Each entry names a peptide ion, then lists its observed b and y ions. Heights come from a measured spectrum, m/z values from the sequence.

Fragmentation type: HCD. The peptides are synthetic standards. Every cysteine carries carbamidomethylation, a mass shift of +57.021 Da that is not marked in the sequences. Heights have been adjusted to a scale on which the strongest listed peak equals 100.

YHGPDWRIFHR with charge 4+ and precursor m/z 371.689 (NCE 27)
156.59; 5 y2++,
175.12; 29 y1,
230.13; 2 y3++,
301.13; 63 b2,
305.51; 100 y6+++,
312.18; 29 y2,
358.15; 17 b3,
364.72; 31 y5++,
376.20; 28 y8+++,
395.21; 8 y9+++,
440.90; 16 y10+++,
456.71; 8 b7++,
457.76; 100 y6++,
459.25; 14 y3,
513.25; 2 b8++,
515.27; 57 y7++,
563.80; 7 y8++,
570.23; 18 b5,
572.33; 7 y4,
592.31; 15 y9++

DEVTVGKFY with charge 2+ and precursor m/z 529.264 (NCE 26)
182.08; 13 y1,
245.08; 100 b2,
329.15; 11 y2,
344.15; 21 b3,
407.23; 7 y7++,
445.19; 13 b4,
457.24; 5 y3,
514.27; 40 y4,
544.26; 3 b5,
601.28; 1 b6,
613.33; 30 y5,
714.38; 81 y6,
729.38; 2 b7,
813.45; 33 y7,
876.45; 13 b8

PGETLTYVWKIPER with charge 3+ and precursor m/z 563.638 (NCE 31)
155.08; 18 b2,
175.12; 24 y1,
284.12; 28 b3,
304.16; 2 y2,
385.17; 13 b4,
401.21; 100 y3,
498.26; 12 b5,
596.33; 17 y9++,
599.30; 12 b6,
703.40; 2 y11++,
762.37; 12 b7,
861.44; 9 b8,
1175.61; 2 b10,
1191.65; 5 y9

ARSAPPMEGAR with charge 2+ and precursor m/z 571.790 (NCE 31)
175.12; 54 y1,
228.15; 31 b2,
242.14; 5 b5++,
290.66; 9 b6++,
303.18; 72 y3,
315.18; 16 b3,
379.19; 50 y7++,
386.21; 29 b4,
660.31; 19 y6,
711.36; 24 b7,
757.37; 98 y7,
828.40; 39 y8,
840.40; 68 b8,
897.42; 25 b9,
915.44; 100 y9,
968.46; 33 b10

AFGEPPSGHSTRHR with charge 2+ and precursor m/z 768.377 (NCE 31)
175.12; 17 y1,
219.11; 2 b2,
276.13; 5 b3,
312.18; 5 y2,
405.18; 3 b4,
517.77; 2 y9++,
566.29; 100 y10++,
630.81; 2 y11++,
659.32; 4 y12++,
732.86; 2 y13++,
880.39; 2 b9,
1034.52; 3 y9,
1131.58; 5 y10,
1224.58; 2 b12,
1361.63; 8 b13

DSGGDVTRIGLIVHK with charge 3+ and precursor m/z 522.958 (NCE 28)
147.11; 2 y1,
203.07; 17 b2,
284.17; 5 y2,
317.11; 2 b4,
383.24; 2 y3,
432.14; 1 b5,
468.31; 1 y8++,
496.32; 2 y4,
518.83; 10 y9++,
568.37; 12 y10++,
625.88; 11 y11++,
654.39; 23 y12++,
666.43; 4 y6,
682.90; 100 y13++,
726.42; 5 y14++

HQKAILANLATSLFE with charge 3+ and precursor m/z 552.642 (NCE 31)
148.06; 100 y1,
266.12; 7 b2,
295.13; 99 y2,
381.73; 2 b7++,
438.76; 9 b8++,
465.26; 2 b4,
495.30; 27 b9++,
530.82; 35 b10++,
578.34; 11 b5,
581.34; 18 b11++,
624.86; 25 b12++,
681.40; 6 b13++,
691.42; 5 b6,
754.93; 2 b14++,
762.46; 7 b7,
876.51; 6 b8,
989.59; 3 b9,
1060.63; 5 b10,
1248.71; 2 b12

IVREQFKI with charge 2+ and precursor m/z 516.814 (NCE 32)
132.10; 8 y1,
213.16; 6 b2,
260.20; 23 y2,
313.68; 5 b5++,
369.26; 6 b3,
387.22; 1 b6++,
407.27; 3 y3,
451.27; 11 b7++,
460.27; 61 y7++,
498.30; 9 b4,
626.36; 55 b5,
773.43; 100 b6,
820.47; 11 y6,
901.53; 19 b7,
919.54; 13 y7

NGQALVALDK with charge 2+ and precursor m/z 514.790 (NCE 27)
147.11; 7 y1,
172.07; 18 b2,
262.14; 14 y2,
300.13; 36 b3,
371.17; 18 b4,
375.22; 12 y3,
429.26; 7 y8++,
446.26; 38 y4,
457.77; 2 y9++,
484.25; 4 b5,
545.33; 45 y5,
654.36; 2 b7,
658.41; 52 y6,
729.45; 100 y7,
857.51; 17 y8,
914.53; 9 y9

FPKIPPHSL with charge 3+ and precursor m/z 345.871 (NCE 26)
110.07; 13 imm(H),
132.10; 42 y1,
219.13; 8 y2,
243.66; 5 b4++,
245.13; 8 b2,
275.65; 11 y5++,
356.19; 22 y3,
373.22; 28 b3,
396.24; 6 y7++,
409.24; 4 b7++,
444.77; 24 y8++,
453.25; 46 y4,
486.31; 44 b4,
550.30; 100 y5,
663.38; 15 y6,
791.48; 3 y7

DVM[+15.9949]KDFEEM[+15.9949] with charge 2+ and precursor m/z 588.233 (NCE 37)
166.05; 100 y1,
215.10; 29 b2,
295.10; 8 y2,
362.14; 18 b3,
490.23; 3 b4,
571.21; 3 y4,
605.26; 10 b5,
752.33; 5 b6,
814.33; 7 y6,
881.37; 3 b7,
961.36; 5 y7

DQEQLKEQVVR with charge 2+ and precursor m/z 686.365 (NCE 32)
175.12; 35 y1,
244.09; 78 b2,
274.19; 13 y2,
373.14; 40 b3,
373.26; 13 y3,
379.73; 4 y6++,
436.27; 3 y7++,
500.30; 11 y8++,
501.19; 27 b4,
501.31; 33 y4,
564.82; 31 y9++,
614.28; 11 b5,
628.85; 34 y10++,
630.36; 79 y5,
758.45; 100 y6,
871.54; 75 y7,
999.59; 44 y8,
1098.54; 3 b9,
1128.64; 43 y9,
1197.61; 3 b10

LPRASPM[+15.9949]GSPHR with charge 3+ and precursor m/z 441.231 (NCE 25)
175.12; 11 y1,
205.12; 13 y3++,
248.63; 5 y4++,
263.16; 3 b5++,
277.15; 3 y5++,
311.69; 19 b6++,
367.25; 3 b3,
385.20; 27 b7++,
399.19; 33 y7++,
409.23; 80 y3,
413.72; 12 b8++,
457.23; 13 b9++,
496.26; 10 y4,
525.31; 35 b5,
553.28; 63 y5,
556.27; 10 y10++,
604.80; 100 y11++,
700.32; 9 y6,
769.40; 5 b7,
826.42; 4 b8,
913.46; 5 b9